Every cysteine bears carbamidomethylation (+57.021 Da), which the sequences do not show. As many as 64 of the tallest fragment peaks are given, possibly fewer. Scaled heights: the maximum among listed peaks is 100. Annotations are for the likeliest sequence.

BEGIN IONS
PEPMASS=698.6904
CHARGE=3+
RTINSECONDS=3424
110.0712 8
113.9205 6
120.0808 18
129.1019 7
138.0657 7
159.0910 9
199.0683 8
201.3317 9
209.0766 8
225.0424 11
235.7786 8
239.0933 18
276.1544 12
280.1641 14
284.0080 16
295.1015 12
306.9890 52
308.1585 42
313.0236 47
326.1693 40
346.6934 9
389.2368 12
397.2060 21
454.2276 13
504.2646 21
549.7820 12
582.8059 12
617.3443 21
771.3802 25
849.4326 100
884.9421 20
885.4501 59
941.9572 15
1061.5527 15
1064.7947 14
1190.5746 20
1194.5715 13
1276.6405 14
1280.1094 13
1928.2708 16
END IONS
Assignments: {"Imm-H": 110.07, "y1-H2O": 129.10, "y2": 276.15, "b3-H2O": 308.16, "b3": 326.17, "y3": 389.24, "b4": 397.21, "b5": 454.23, "y4": 504.26, "y5": 617.34, "y13 2+": 771.38, "y15 2+": 849.43, "y16 2+": 884.94, "y10": 1190.57}
First choice: (pyro)-QTLAGVTHLEESDIIDLEK
Estimated confidence: 0.99
Mods: cyclisation to pyroglutamate on the N-terminus
Error: -1.7 ppm
Protein match: Ubiquitin carboxyl-terminal hydrolase 32 (USP32, Q8NFA0)
Location: 183-201
Species: Homo sapiens
Measured neutral mass: 2093.049 Da

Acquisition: This sample is of Homo sapiens origin. MS2 fragmentation method: HCD.